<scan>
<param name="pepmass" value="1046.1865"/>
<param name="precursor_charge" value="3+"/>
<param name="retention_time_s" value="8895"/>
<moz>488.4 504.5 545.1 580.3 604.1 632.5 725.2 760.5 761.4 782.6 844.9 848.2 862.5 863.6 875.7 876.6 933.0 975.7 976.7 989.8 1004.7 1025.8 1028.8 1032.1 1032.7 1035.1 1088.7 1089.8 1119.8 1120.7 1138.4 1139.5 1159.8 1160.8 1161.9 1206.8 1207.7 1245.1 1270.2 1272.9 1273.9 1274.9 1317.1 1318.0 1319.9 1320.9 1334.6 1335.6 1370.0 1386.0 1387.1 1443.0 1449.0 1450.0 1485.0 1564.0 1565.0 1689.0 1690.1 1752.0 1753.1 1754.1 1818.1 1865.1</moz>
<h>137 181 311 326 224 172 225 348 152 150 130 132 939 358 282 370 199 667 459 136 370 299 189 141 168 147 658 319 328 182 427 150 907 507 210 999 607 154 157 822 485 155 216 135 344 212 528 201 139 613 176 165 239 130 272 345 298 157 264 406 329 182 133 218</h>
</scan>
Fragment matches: 504.5 (y4) | 632.5 (y5 +Q) | 760.5 (y6 +K) | 875.7 (y7 +D) | 1004.7 (y8 +E) | 1119.8 (y9 +D) | 1206.8 (y10 +S) | 604.1 (y10²⁺) | 1319.9 (y11 +L) | 725.2 (y12²⁺ +E) | 1564.0 (y13 +D) | 782.6 (y13²⁺) | 848.2 (y14²⁺ +M) | 1752.0 (y15 +G) | 876.6 (y15²⁺) | 1865.1 (y16 +L) | 933.0 (y16²⁺) | 989.8 (y17²⁺ +I) | 1138.4 (y20²⁺ +IIA) | 862.5 (b6) | 975.7 (b7 +I) | 1088.7 (b8 +I) | 545.1 (b8²⁺) | 1159.8 (b9 +A) | 1272.9 (b10 +I) | 1386.0 (b11 +L) | 1443.0 (b12 +G) | 1689.0 (b14 +MD) | 844.9 (b14²⁺) | 1818.1 (b15 +E) | 488.4 (b3-H2O or b7²⁺) | 761.4 (y6 M+1) | 863.6 (b6 M+1) | 976.7 (b7 M+1) | 1089.8 (b8 M+1) | 1120.7 (y9 M+1) | 1160.8 (b9 M+1) | 1207.7 (y10 M+1) | 1273.9 (b10 M+1) | 1320.9 (y11 M+1) | 1387.1 (b11 M+1) | 1565.0 (y13 M+1) | 1753.1 (y15 M+1)
First choice: [Carbamidomethyl]-YRELQDIIAILGMDELSDEDKQTVER
ID confidence: uncertain, 55%
Next best: YRELQD[Carbamidomethyl]IIAILGMDELSDEDKQTVER (outside chance, 5%); YRE[Carbamidomethyl]LQDIIAILGMDELSDEDKQTVER (outside chance, 5%)

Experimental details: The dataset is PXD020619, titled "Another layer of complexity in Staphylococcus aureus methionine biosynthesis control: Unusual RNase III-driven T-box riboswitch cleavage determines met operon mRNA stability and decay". The sample was taken from Staphylococcus aureus subsp. aureus str. Newman. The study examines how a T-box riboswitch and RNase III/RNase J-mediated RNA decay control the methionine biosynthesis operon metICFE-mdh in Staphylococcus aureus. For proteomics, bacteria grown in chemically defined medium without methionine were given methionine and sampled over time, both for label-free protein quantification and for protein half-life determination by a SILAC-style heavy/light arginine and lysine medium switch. Recorded for this sample: strain: Newman; material: cells; medium: chemically defined medium without methionine; treatment: methionine addition after methionine deprivation; dose: 10 mM methionine; time: 60 min after methionine addition; method: Orbitrap Elite, label-free. Peptides were produced with trypsin as the protease. MS2 fragmentation method: CID. Expect fragment mass errors of up to 0.5 m/z.